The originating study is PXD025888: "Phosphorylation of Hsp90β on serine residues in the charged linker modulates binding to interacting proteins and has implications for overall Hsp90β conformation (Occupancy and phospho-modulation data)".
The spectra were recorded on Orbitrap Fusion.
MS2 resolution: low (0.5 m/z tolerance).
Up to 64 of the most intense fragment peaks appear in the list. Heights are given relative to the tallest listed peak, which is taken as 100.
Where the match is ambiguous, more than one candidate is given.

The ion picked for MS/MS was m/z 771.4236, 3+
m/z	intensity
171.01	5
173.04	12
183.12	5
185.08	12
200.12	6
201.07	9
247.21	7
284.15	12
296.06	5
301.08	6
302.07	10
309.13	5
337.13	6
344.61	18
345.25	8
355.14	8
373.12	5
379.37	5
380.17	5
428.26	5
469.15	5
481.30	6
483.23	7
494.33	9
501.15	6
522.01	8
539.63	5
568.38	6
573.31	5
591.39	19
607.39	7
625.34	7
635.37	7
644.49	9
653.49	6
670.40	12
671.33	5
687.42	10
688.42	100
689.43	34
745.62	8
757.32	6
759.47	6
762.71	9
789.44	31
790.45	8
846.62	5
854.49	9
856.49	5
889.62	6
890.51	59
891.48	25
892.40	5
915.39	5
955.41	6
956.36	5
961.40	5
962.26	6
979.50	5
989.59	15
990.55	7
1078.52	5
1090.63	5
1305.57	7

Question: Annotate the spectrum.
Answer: y1 185.08 | y2 284.15 | y4 494.33 | y5 591.39 | y6 688.42 | y6++ 344.61 | y7 789.44 | y8 890.51 | y9 989.59 | y10 1090.63 | b2 201.07 | b3 302.07 | b4 373.12 | b5 501.15 | b10 979.50 | b11 1078.52 | b12++ 568.38 | b16++ 762.71 | y5-H2O 573.31 | y6-H2O 670.40 | b2-H2O 183.12 | b4-H2O 355.14 | b5-H2O 483.23 | a2 173.04 | y6-H2O M+1 671.33 | y6 M+1 689.43 | y7 M+1 790.45 | y8 M+1 891.48 | y9 M+1 990.55

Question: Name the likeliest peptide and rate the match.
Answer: {"EATAQK[Label:13C(6)15N(2)]PTGSVGSTVTTPPPLVR[Label:13C(6)15N(4)]": 0.99}

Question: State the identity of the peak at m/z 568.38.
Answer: m/z 568.38 is assigned as b12++, that is, the first 12 residues (EATAQKPTGSVG), charge 2+.